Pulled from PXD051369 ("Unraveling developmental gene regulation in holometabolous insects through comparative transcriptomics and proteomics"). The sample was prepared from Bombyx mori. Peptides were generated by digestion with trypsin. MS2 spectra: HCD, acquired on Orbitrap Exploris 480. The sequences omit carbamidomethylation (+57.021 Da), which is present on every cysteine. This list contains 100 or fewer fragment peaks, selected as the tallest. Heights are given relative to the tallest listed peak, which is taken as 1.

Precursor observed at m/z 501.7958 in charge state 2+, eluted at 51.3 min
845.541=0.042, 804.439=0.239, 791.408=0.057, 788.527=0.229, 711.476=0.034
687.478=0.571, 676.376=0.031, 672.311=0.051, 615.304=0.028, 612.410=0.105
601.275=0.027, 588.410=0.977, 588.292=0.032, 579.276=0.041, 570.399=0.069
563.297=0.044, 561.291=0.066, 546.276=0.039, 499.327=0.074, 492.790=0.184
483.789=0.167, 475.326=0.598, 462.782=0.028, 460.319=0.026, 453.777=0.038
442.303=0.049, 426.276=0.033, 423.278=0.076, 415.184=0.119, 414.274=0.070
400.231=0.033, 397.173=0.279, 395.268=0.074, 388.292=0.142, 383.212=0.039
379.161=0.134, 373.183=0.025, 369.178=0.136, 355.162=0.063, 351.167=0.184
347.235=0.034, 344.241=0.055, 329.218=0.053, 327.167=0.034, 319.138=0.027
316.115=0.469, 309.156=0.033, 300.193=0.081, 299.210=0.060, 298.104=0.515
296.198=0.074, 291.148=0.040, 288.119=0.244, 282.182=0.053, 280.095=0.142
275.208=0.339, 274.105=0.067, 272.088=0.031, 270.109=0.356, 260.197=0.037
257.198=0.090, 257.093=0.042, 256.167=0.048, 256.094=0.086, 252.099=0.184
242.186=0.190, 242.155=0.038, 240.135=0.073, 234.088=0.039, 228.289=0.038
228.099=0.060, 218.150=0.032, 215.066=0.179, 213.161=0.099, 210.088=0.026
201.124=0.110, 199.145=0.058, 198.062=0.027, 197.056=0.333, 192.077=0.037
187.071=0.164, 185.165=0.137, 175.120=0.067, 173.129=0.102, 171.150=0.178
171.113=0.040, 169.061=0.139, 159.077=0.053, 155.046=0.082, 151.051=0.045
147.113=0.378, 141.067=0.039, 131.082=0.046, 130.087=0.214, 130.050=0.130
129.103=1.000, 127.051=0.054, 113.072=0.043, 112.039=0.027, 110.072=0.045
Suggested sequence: (ac)-DGTVISLKK (prob. 90%)
Molecular formula: C44H79N11O15
Monoisotopic mass: 1001.5757 Da
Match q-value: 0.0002
Observed mass: 1001.577 Da
Residues the ladder does not order: none
Annotated peaks:
129.103  y1-18
130.050  a1
130.087  y1-17
131.082  internal GT-28
141.067  internal GT-18
147.113  y1
159.077  internal GT
173.129  internal TV-28
185.165  internal VI-28
187.071  a2
197.056  b2-18
198.062  b2-18 iso1
201.124  internal TV
213.161  internal VI
215.066  b2
242.186  internal LK
257.198  y2-18
275.208  y2
282.182  internal VIS-18
288.119  a3
298.104  b3-18
300.193  internal VIS
316.115  b3
329.218  internal SLK
344.241  y6^2+
388.292  y3
397.173  b4-18
414.274  y8-18^2+
415.184  b4
423.278  y8^2+
442.303  internal ISLK
475.326  y4
492.790  precursor-18^2+
570.399  y5-18
588.410  y5
615.304  b6
687.478  y6
788.527  y7
845.541  y8